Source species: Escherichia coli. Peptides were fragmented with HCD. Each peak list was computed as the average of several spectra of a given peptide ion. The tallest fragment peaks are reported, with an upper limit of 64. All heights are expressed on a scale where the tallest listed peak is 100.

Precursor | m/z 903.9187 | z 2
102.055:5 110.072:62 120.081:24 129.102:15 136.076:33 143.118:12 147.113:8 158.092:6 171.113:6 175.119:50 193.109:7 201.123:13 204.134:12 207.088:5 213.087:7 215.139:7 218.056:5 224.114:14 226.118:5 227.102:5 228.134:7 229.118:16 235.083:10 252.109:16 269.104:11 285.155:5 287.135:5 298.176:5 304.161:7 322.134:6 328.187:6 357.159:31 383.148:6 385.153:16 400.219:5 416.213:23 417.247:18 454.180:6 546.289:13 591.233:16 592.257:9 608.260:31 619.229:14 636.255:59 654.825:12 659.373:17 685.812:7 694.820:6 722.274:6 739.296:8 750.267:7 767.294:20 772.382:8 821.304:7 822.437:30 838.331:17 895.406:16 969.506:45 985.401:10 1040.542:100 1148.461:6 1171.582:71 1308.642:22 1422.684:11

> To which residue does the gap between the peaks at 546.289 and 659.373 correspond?
Gap: 113.084 | Match: leucine or isoleucine (L/I) | Residue mass: 113.084

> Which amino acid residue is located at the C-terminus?
Arginine, symbol R.

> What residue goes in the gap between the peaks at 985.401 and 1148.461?
The distance between the peaks is 163.060, which fits the residue mass of tyrosine (Y), 163.063.

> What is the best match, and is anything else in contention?
C(pyrocam)AGINHMAFYLELER
Confidence: 0.99
Next best: none

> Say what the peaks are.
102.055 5 Imm-E
110.072 62 Imm-H
120.081 24 Imm-F
129.102 15 none
136.076 33 Imm-Y
143.118 12 int(GI-CO)
147.113 8 none
158.092 6 y1-NH3
171.113 6 int(GI)
175.119 50 y1
193.109 7 none
201.123 13 none
204.134 12 none
207.088 5 none
213.087 7 none
215.139 7 none
218.056 5 none
224.114 14 int(NH-CO)
226.118 5 none
227.102 5 none
228.134 7 int(IN)
229.118 16 none
235.083 10 none
252.109 16 int(NH)
269.104 11 int(HM)
285.155 5 int(GIN)
287.135 5 y2-NH3
298.176 5 none
304.161 7 y2
322.134 6 none
328.187 6 none
357.159 31 a4
383.148 6 int(NHM)
385.153 16 b4
400.219 5 y3-NH3
416.213 23 none
417.247 18 y3
454.180 6 int(NHMA)
546.289 13 y4
591.233 16 none
592.257 9 none
608.260 31 a6
619.229 14 b6-NH3
636.255 59 b6
654.825 12 y10++
659.373 17 y5
685.812 7 none
694.820 6 none
722.274 6 none
739.296 8 a7
750.267 7 b7-NH3
767.294 20 b7
772.382 8 none
821.304 7 b8-NH3
822.437 30 y6
838.331 17 b8
895.406 16 precursor-NH3++
969.506 45 y7
985.401 10 b9
1040.542 100 y8
1148.461 6 b10
1171.582 71 y9
1308.642 22 y10
1422.684 11 y11

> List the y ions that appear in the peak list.
y1, y2, y3, y4, y5, y6, y7, y8, y9, y10 and y11.